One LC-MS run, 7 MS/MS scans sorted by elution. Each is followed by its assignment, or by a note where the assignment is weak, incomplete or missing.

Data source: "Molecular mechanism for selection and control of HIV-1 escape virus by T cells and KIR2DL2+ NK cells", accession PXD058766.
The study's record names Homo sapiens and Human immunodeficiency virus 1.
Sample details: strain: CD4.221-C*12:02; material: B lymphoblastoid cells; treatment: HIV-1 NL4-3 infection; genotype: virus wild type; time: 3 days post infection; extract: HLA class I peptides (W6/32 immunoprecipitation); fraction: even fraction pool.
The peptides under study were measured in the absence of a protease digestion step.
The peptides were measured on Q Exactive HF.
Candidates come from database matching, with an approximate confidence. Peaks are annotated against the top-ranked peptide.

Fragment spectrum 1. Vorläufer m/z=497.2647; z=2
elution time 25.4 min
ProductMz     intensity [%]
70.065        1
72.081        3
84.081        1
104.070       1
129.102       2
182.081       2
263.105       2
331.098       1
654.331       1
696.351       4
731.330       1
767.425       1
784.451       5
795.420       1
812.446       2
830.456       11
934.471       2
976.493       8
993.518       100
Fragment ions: 72.081 is imm. V, 182.081 is y1, 696.351 is b7-NH3, 784.451 is a8, 795.420 is b8-NH3, 812.446 is b8, 993.518 is prec
Ranked matches:
1. RASRGGQVY, probability 0.60
2. something else, probability 0.40

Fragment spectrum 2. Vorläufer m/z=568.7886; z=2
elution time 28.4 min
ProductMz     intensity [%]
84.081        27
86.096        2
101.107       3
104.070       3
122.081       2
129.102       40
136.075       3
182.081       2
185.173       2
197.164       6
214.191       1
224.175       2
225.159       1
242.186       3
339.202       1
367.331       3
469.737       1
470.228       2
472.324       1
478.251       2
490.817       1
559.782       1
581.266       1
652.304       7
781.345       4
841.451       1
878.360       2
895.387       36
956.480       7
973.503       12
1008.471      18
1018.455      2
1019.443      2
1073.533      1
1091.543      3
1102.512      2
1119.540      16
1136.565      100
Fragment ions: 84.081 is imm. K-NH3, 86.096 is imm. L/I, 101.107 is a1, 136.075 is imm. Y, 182.081 is y1, 214.191 is a2, 224.175 is b2-H2O, 225.159 is b2-NH3, 242.186 is b2, 339.202 is b3-NH3, 469.737 is b8-NH3²⁺, 478.251 is b8²⁺, 559.782 is prec-H2O²⁺, 581.266 is y4, 652.304 is y5, 781.345 is y6, 841.451 is b7, 878.360 is y7-NH3, 895.387 is y7, 1008.471 is y8, 1136.565 is prec
Ranked matches:
1. KINEARENY, probability 0.99
Formula: C48H77N15O17; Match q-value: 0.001

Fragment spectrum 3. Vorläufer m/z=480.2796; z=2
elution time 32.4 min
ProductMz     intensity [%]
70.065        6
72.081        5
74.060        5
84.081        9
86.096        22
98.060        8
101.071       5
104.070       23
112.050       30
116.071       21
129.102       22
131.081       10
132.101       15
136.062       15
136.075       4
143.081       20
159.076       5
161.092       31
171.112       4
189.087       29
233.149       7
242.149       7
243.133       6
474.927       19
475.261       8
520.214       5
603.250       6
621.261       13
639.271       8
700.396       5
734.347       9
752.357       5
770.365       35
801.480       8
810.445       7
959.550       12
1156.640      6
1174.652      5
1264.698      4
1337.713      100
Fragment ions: 72.081 is imm. V, 84.081 is imm. K-NH3, 86.096 is imm. L/I, 101.071 is imm. Q, 131.081 is a2, 132.101 is y1, 159.076 is b2, 242.149 is y2-H2O, 243.133 is y2-NH3, 700.396 is b7, 801.480 is y7, 810.445 is b8-H2O, 959.550 is prec
Ranked matches:
1. SAKDVAKQL, probability 0.90
Formula: C41H74N12O14; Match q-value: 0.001

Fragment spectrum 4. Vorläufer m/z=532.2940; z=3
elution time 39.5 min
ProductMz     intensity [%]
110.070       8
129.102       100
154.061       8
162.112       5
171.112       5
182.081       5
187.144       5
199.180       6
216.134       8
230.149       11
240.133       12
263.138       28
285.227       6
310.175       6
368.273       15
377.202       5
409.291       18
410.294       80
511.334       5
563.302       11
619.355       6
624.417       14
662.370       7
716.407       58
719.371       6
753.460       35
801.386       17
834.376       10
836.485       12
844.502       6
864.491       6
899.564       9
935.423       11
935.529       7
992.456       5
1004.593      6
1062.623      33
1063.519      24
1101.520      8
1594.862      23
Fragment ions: 230.149 is a2, 240.133 is b2-H2O, 377.202 is y3, 563.302 is y5, 662.370 is y6, 719.371 is b6, 1004.593 is y9, 1594.862 is prec
Ranked matches:
1. KEFEGKTLVSVTKE, probability 0.90
Formula: C71H119N17O24; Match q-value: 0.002

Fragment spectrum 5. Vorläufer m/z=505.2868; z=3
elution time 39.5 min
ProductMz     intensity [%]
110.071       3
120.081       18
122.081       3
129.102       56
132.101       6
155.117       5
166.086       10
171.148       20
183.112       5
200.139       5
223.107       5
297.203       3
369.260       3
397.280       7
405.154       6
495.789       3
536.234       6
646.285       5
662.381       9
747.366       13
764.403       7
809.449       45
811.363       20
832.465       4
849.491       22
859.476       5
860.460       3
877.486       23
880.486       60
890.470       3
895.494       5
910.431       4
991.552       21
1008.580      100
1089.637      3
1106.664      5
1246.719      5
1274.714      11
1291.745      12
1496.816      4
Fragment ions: 110.071 is imm. H, 120.081 is imm. F, 183.112 is b2-NH3, 200.139 is b2, 223.107 is y2, 1089.637 is b11-NH3, 1106.664 is b11, 1274.714 is b13-NH3, 1291.745 is b13
Ranked matches:
1. KAATVTGKLVHANFG, probability 0.60
2. something else, probability 0.40

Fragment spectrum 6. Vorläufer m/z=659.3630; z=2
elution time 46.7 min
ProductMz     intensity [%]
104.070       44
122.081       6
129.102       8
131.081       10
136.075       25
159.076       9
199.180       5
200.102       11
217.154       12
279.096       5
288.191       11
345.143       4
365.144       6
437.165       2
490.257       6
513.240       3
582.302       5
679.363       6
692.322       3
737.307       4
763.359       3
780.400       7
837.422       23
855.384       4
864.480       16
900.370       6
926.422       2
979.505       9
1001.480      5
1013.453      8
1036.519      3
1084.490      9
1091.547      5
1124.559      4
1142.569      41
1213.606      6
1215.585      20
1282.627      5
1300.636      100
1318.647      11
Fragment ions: 136.075 is imm. Y, 199.180 is a2, 345.143 is y2, 1091.547 is y9
Ranked matches:
1. ILKEPVHGVYY, probability 0.45
2. KAKNLAGMSEAVV, probability 0.25
3. something else, probability 0.30
Another sequence also explains some of the peaks.

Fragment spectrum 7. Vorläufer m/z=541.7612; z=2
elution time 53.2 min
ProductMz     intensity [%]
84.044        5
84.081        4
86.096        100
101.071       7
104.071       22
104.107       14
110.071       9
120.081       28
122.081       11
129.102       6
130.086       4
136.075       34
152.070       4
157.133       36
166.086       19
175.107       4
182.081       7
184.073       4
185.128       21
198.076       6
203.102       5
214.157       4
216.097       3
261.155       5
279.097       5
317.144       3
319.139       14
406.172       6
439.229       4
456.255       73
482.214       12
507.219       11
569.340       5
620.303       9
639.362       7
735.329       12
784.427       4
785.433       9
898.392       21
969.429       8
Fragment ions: 86.096 is imm. L/I, 110.071 is imm. H, 136.075 is imm. Y, 157.133 is a2, 182.081 is y1, 185.128 is b2, 279.097 is internal-YD, 319.139 is y2, 406.172 is y3, 439.229 is internal-ITSH, 507.219 is y4, 620.303 is y5, 735.329 is y6, 898.392 is y7, 969.429 is y8
Ranked matches:
1. IAYDITSHY, probability 0.99
Formula: C50H71N11O16; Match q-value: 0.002